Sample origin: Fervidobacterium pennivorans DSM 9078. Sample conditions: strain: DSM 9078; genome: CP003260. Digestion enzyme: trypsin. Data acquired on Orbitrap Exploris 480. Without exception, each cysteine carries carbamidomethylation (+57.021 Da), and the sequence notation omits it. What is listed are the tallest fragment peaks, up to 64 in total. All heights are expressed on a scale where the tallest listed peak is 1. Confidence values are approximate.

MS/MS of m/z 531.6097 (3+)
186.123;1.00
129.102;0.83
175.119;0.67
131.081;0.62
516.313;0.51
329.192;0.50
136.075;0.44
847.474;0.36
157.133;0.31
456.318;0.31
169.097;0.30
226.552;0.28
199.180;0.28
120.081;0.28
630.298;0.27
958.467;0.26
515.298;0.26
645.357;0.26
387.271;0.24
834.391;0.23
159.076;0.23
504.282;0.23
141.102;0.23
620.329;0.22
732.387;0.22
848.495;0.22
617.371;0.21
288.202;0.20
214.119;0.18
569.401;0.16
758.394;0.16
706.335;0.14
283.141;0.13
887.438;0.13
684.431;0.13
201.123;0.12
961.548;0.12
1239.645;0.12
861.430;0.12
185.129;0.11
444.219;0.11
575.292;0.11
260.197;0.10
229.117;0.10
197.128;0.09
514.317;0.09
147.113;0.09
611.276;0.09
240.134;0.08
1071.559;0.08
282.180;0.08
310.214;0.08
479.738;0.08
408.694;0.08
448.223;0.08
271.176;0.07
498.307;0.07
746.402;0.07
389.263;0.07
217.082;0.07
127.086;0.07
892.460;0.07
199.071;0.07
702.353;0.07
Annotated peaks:
ion	m/z
y1	175.119
y2	288.202
y3	387.271
y4	516.313
y5	645.357
y6	732.387
b4	504.282
b5	617.371
b6	746.402
b7	861.430
y2-NH3	271.176
y4-H2O	498.307
b3-H2O 2+	186.123
F immonium	120.081
Leading candidate: KFIDIEDSEEVLR, high
Molecular formula: C70H113N17O25; Bond coverage: 9 of 12; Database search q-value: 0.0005; Observed mass: 1591.807 Da; Stretches of unproven order: K1-D4